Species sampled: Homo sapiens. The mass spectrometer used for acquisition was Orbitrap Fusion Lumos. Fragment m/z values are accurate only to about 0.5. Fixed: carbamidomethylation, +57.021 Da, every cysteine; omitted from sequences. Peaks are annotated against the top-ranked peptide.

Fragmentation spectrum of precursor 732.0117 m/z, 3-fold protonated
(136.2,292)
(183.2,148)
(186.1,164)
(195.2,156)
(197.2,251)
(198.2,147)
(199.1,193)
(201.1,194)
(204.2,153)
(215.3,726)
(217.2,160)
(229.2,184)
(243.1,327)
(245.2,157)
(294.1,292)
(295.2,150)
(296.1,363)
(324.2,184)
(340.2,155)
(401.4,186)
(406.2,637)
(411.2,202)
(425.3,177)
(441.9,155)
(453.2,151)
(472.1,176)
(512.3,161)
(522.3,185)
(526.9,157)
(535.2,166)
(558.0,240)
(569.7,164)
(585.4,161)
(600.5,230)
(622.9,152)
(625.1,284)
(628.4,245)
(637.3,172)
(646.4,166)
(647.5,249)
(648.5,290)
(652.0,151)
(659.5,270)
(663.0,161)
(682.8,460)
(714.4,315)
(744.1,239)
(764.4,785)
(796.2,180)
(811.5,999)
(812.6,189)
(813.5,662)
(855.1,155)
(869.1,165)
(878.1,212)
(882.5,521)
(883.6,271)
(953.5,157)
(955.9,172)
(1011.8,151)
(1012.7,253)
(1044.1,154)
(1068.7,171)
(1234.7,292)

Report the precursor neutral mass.
Using (m/z − 1.00728) × 3, the mass is 2193.013 Da.

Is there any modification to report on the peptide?
Yes, the following: phosphorylation on T7 and phosphorylation on S9.

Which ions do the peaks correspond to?
811.5 y7
764.4 b7-H3PO4
215.3 a2
406.2 y7++
882.5 y8
243.1 b2
714.4 y6
883.6 y8 13C
600.5 y5
878.1 y16-H3PO4++
812.6 y7 13C
401.4 y3
324.2 b3-H2O
1068.7 y10
441.9 y8++
453.2 b4-H2O

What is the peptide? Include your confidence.
  ELVEPLT[+79.9663]PS[+79.9663]GEAPNQALLR (confidence 0.99)